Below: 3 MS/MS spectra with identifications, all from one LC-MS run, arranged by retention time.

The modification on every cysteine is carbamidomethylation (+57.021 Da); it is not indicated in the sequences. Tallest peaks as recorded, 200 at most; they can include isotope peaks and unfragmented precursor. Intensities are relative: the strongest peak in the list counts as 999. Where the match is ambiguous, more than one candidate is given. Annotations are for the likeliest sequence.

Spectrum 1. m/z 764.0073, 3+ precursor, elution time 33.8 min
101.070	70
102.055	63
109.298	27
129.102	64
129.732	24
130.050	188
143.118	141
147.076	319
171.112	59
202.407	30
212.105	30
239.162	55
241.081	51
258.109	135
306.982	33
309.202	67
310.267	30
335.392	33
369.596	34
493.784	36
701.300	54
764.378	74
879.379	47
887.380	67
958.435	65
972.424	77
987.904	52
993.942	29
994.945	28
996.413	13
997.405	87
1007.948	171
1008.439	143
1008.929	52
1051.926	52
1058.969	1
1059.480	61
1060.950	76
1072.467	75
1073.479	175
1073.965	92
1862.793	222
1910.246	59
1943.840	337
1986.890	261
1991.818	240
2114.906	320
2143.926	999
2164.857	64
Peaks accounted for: 147.076 y1 | 1862.793 y16 | 1991.818 y17 | 996.413 y17++ | 171.112 b2 | 1943.840 b17 | 972.424 b17++ | 1007.948 b18++ | 2143.926 b19 | 1072.467 b19++ | 130.050 y1-NH3 | 258.109 y2-H2O | 887.380 y15-H2O++ | 987.904 y17-NH3++ | 1051.926 y18-NH3++ | 143.118 a2 | 101.070 imm(Q) | 102.055 imm(E)
Assignment: GLQEAAEERESAREEEEAEQ
Confidence: very likely, 90%
Intensity explained: 60%; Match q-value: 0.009; Order taken from the database: G1-L2, A5-E17

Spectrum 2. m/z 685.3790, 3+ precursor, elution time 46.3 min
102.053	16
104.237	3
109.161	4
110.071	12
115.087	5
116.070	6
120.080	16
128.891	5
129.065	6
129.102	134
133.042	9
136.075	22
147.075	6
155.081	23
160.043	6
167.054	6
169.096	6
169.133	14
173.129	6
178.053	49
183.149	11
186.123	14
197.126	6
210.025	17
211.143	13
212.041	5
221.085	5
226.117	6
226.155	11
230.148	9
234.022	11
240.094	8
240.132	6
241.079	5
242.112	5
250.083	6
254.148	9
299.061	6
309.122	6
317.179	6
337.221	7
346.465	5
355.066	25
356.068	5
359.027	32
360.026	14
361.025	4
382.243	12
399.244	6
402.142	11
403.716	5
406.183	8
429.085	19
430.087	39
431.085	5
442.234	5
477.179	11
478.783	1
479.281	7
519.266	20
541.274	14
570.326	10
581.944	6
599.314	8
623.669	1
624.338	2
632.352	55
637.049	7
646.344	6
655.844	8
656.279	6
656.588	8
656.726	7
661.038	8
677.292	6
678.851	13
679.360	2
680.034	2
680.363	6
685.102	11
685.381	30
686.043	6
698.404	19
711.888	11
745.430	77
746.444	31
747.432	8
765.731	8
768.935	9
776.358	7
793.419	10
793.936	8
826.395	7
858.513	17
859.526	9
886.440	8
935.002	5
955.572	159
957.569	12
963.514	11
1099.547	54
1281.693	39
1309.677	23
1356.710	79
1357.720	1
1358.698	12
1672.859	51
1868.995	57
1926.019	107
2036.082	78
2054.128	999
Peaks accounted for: 250.083 y2 | 406.183 y3 | 519.266 y4 | 632.352 y5 | 745.430 y6 | 858.513 y7 | 955.572 y8 | 1356.710 y12 | 678.851 y12++ | 793.419 y14++ | 1672.859 y15 | 1868.995 y17 | 935.002 y17++ | 623.669 y17+++ | 1926.019 y18 | 963.514 y18++ | 186.123 b2 | 382.243 b4 | 570.326 b6 | 698.404 b7 | 1099.547 b11 | 1309.677 b13 | 711.888 b14++ | 169.096 b2-NH3 | 541.274 b11-H2O++ | 646.344 b13-H2O++ | 1281.693 a13 | 242.112 internal PGS | 254.148 internal GPV | 317.179 internal STK | 402.142 internal PGSC | 133.042 imm(C(cam)) | 1357.720 y12 M+1
Assignment: KGPVSTKPGSCPIILIRCA
Confidence: near certain, 99%
Intensity explained: 32%; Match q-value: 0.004; Order taken from the database: P3-V4, P8-C11, C18-A19

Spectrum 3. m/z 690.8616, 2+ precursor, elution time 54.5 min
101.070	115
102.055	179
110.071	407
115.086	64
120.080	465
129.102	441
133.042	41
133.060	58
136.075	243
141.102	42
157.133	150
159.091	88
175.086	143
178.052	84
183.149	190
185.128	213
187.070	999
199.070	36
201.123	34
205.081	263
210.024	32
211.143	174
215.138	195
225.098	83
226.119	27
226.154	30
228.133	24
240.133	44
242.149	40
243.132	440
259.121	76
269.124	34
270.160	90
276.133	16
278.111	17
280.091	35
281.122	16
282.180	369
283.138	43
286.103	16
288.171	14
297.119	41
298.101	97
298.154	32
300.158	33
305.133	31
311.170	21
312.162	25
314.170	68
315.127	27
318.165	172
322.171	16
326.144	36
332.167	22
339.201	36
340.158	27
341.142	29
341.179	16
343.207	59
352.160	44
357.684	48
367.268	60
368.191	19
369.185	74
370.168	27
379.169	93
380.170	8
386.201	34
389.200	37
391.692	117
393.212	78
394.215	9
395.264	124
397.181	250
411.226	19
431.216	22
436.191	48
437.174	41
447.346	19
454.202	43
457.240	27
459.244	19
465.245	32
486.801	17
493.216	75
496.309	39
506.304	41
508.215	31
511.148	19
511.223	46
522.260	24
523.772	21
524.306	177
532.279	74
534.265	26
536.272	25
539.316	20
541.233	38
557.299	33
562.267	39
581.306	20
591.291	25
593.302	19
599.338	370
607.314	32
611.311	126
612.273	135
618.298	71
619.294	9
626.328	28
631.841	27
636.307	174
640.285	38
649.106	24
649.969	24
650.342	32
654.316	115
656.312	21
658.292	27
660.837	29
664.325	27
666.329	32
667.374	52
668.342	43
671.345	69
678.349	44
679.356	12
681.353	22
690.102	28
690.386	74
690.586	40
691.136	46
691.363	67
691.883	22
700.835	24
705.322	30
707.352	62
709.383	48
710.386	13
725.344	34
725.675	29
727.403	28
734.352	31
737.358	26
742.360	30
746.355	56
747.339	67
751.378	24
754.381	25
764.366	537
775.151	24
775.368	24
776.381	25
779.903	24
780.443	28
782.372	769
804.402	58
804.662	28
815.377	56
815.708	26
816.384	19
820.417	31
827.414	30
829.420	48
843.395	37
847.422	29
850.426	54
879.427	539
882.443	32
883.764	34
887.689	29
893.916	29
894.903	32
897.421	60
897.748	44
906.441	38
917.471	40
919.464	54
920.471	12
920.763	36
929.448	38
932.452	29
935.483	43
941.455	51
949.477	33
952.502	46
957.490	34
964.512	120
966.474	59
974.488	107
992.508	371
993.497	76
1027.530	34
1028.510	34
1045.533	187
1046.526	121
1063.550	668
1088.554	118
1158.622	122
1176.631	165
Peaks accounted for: 205.081 y2 | 318.165 y3 | 389.200 y4 | 599.338 y6 | 269.124 b4 | 326.144 b5 | 397.181 b6 | 454.202 b7 | 541.233 b8 | 654.316 b9 | 782.372 b10 | 879.427 b11 | 992.508 b12 | 1063.550 b13 | 1176.631 b14 | 187.070 y2-H2O | 709.383 y7-H2O | 379.169 b6-H2O | 436.191 b7-H2O | 636.307 b9-H2O | 764.366 b10-H2O | 1045.533 b13-H2O | 1158.622 b14-H2O | 369.185 a6 | 754.381 a10 | 964.512 a12 | 157.133 internal LA-CO | 183.149 internal PL-CO | 185.128 internal LA | 201.123 internal SL | 211.143 internal PL | 215.138 internal LE-CO | 226.119 internal QP | 242.149 internal LQ | 243.132 internal LE | 282.180 internal PLA | 283.138 internal GPGA | 314.170 internal ALE | 339.201 internal LQP | 370.168 internal PGAGS | 386.201 internal GSLQ | 395.264 internal PLAL | 524.306 internal PLALE | 101.070 imm(Q) | 102.055 imm(E) | 380.170 b6-H2O M+1 | 710.386 y7-H2O M+1
Assignment: GGGPGAGSLQPLALEG
Confidence: near certain, 99%
Intensity explained: 54%; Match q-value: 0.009; Order taken from the database: G1-P4, E15-G16

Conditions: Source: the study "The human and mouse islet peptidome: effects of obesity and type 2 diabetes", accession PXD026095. Species in the dataset: Homo sapiens and Mus musculus. Enzyme field: none; sample not digested. The peptides were measured on Q Exactive.